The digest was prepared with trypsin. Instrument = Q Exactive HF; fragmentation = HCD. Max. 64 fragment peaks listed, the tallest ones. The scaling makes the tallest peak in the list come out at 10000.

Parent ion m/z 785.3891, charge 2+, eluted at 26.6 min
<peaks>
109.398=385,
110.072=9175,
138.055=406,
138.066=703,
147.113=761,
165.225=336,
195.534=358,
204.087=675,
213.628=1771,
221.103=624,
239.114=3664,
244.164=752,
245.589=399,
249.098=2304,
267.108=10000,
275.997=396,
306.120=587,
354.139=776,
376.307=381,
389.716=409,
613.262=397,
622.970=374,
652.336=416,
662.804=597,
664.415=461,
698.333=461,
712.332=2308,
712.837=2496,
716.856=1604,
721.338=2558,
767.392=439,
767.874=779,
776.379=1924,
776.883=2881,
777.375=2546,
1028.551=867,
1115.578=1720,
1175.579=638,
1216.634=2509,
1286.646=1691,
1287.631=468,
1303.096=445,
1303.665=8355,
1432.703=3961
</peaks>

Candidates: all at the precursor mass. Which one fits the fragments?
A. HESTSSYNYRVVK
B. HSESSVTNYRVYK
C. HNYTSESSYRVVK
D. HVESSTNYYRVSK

Answer: A, HESTSSYNYRVVK. Matched b and y ions by option: 14 for A, 6 for B, 7 for C and 4 for D.

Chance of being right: 99%
Marked peaks:
- 110.072: imm(H)
- 147.113: y1
- 239.114: a2
- 249.098: b2-H2O
- 267.108: b2
- 306.120: b6-H2O++
- 354.139: b3
- 613.262: b10++
- 652.336: y11++
- 662.804: b11++
- 664.415: y5
- 712.332: b12++
- 712.837: b12++ 13C
- 716.856: y12++
- 776.379: prec-H2O++
- 776.883: prec-NH3++
- 1028.551: y8
- 1115.578: y9
- 1216.634: y10
- 1286.646: y11-NH3
- 1303.665: y11
- 1432.703: y12